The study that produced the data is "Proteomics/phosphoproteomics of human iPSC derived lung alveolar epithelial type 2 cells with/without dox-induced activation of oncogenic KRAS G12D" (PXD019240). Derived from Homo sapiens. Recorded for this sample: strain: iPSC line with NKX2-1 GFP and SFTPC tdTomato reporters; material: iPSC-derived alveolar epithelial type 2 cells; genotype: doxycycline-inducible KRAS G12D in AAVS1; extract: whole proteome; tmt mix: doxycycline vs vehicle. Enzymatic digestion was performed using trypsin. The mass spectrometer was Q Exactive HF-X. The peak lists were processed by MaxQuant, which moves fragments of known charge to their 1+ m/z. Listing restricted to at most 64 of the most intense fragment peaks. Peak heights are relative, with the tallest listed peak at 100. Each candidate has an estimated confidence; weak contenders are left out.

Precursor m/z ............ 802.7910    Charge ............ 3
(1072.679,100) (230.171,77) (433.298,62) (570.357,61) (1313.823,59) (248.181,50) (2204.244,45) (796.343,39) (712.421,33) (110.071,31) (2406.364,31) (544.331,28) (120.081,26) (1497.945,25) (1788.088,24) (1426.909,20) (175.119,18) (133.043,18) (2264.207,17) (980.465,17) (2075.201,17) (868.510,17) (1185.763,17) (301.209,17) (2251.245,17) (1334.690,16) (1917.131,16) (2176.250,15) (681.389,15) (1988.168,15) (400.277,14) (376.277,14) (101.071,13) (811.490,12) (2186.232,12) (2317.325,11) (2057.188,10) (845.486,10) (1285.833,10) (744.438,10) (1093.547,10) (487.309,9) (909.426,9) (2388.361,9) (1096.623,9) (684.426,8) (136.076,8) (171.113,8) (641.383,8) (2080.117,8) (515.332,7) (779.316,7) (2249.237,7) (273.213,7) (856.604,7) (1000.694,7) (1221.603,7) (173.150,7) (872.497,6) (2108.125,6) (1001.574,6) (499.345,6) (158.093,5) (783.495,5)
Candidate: (tmt)-AVVK(tmt)TDIQIALPSGC(cam)YGR (confidence 99%)
PTMs: a TMT 6/10/11-plex tag on the N-terminus, a TMT 6/10/11-plex tag on K4 and carbamidomethylation on C15; Chemical formula: C101[13C]8H182N26[15N]2O30S; Calculated mass: 2405.3506 Da; Explained intensity: 45%; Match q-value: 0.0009; Protein: Deoxyuridine 5'-triphosphate nucleotidohydrolase, mitochondrial (DUT, P33316); Position in protein: 152-169; Species: Homo sapiens; Neutral mass: 2405.351 Da; Order not shown by the fragments: T5-D6, P12-G17
Peak annotations: 1072.679 (b6) | 230.171 (cleaved tag) | 1313.823 (b8) | 796.343 (y7) | 2406.364 (precursor) | 1497.945 (b10) | 1426.909 (b9) | 175.119 (y1) | 133.043 (C(cam) immonium) | 980.465 (y9) | 1185.763 (b7) | 301.209 (b1) | 1334.690 (y12) | 400.277 (b2) | 101.071 (Q immonium) | 1285.833 (a8) | 1093.547 (y10) | 909.426 (y8) | 136.076 (Y immonium) | 779.316 (y7-NH3) | 273.213 (a1) | 856.604 (b4) | 1221.603 (y11) | 499.345 (b3) | 158.093 (y1-NH3)